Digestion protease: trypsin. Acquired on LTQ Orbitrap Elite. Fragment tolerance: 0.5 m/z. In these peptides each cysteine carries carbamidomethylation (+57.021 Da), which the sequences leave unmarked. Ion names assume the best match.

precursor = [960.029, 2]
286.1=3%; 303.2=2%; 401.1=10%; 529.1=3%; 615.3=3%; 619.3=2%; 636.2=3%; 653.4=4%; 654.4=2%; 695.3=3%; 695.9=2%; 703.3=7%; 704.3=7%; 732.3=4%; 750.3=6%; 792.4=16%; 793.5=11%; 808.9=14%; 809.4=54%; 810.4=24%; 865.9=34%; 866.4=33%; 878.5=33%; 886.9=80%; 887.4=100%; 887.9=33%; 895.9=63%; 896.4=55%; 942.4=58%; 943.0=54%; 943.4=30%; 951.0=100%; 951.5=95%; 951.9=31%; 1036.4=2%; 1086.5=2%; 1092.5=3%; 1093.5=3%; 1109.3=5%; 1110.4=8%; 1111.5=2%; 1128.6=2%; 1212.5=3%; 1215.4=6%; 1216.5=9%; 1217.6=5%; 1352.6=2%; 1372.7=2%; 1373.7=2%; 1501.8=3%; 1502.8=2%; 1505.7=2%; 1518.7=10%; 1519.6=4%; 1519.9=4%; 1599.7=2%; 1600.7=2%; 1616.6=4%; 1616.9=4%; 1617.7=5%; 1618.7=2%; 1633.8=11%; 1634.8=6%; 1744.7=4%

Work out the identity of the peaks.
303.2 [y2], 703.3 [y11++], 1518.7 [y12], 1633.8 [y13], 401.1 [b3], 615.3 [b5], 1128.6 [b9], 1616.6 [b13], 886.9 [b14++], 1501.8 [y12-NH3], 1110.4 [b9-H2O], 1599.7 [b13-NH3], 808.9 [b13++ or y13-H2O++], 951.0 [precursor-H2O++], 1502.8 [y12-NH3 13C], 1519.6 [y12 13C], 1634.8 [y13 13C]

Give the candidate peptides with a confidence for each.
REDITFPIRPYVERK (prob. 99%)

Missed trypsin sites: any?
Missed cleavage count: 2; located after R1 and R14.

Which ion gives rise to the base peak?
The ion precursor-H2O++ accounts for m/z 951.0: the whole peptide after loss of water.

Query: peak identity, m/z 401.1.
The peak at m/z 401.1 is the ion b3, which here means the first 3 residues (RED), charge 1+.

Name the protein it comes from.
Sulfide-quinone reductase (BAE27_14210, A0A1E7YUC4), residues 55 to 69.